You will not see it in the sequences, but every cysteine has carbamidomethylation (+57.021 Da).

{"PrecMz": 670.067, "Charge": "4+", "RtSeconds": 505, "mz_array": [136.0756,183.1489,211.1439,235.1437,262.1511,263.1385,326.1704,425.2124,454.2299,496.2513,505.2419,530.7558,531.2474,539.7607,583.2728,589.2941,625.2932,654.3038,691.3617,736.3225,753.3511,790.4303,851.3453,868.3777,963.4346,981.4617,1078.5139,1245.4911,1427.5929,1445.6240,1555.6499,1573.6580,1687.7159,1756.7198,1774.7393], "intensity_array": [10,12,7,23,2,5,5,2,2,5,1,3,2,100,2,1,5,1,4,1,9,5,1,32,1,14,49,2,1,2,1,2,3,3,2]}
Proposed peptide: KEQDCFNDAHVTQNSLVNSETLK
Est. probability: 90%
Modifications: only the fixed ones
Intensity explained: 8%
Backbone bonds with an ion: 7 of 22
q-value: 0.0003
Observed mass: 2676.239 Da
Peak annotations:
790.4303 y7
691.3617 y6
1687.7159 b14
1756.7198 b15-H2O
1573.6580 b13
1245.4911 b10
1774.7393 b15
1445.6240 b12
1555.6499 b13-H2O
1427.5929 b12-H2O

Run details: Digestion protease: trypsin. Acquisition instrument: Orbitrap Fusion Lumos.